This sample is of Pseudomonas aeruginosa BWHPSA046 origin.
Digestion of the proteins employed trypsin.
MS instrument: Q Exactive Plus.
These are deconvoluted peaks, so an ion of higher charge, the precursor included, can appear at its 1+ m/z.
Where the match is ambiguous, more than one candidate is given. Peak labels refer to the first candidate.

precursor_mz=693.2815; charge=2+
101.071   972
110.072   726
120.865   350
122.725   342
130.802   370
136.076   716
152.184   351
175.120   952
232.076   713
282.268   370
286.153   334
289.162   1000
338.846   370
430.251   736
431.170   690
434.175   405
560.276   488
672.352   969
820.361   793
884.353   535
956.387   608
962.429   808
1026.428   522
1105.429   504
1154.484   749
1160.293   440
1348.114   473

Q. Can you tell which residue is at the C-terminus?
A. Arginine, written R.

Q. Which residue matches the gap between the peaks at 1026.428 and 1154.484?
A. The spacing of 128.056 matches glutamine (Q), whose residue mass is 128.059.

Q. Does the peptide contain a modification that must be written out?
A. Yes (carbamidomethylation on C2 and oxidation on M7).

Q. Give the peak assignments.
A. y1 at 175.120; y2 at 289.162; y7 at 884.353; y9 at 1026.428; y10 at 1154.484; b2 at 232.076; b4 at 431.170; y7-CH4SO at 820.361; y7-NH3^2+ at 434.175; y9-CH4SO at 962.429; imm Q at 101.071

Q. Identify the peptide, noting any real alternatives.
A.
1) AC(+57.02)QAAGM(+15.99)EFDNR	0.99